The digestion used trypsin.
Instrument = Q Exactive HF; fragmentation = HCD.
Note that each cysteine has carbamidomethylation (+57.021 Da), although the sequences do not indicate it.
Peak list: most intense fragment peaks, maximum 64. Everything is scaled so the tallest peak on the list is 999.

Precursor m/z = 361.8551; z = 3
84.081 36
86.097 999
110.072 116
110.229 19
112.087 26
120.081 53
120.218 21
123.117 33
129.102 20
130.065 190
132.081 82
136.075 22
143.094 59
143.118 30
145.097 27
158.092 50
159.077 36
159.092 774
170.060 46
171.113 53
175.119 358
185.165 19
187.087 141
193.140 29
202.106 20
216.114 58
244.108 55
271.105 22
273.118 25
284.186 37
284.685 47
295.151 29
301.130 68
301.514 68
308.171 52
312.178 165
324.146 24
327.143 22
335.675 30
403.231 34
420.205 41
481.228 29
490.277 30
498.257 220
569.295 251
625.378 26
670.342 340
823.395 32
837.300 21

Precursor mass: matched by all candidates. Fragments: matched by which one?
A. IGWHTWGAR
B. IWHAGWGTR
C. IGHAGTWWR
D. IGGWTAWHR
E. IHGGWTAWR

IGGWTAWHR, candidate D. In terms of matched b and y ions, the counts are 2 for A, 1 for B, 3 for C, 7 for D and 2 for E.

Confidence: firm
Fragment ions: 86.097 (Imm-L/I) | 110.072 (Imm-H) | 112.087 (Imm-R-NH3) | 143.118 (a2+) | 158.092 (y1-NH3+) | 159.092 (Imm-W) | 171.113 (b2+) | 175.119 (y1+) | 216.114 (internal GW-CO) | 244.108 (internal GW) | 295.151 (y2-NH3+) | 301.130 (internal GGW) | 312.178 (y2+) | 324.146 (internal WH) | 335.675 (y5++) | 420.205 (y6-NH3++) | 481.228 (y3-NH3+) | 498.257 (y3+) | 569.295 (y4+) | 670.342 (y5+)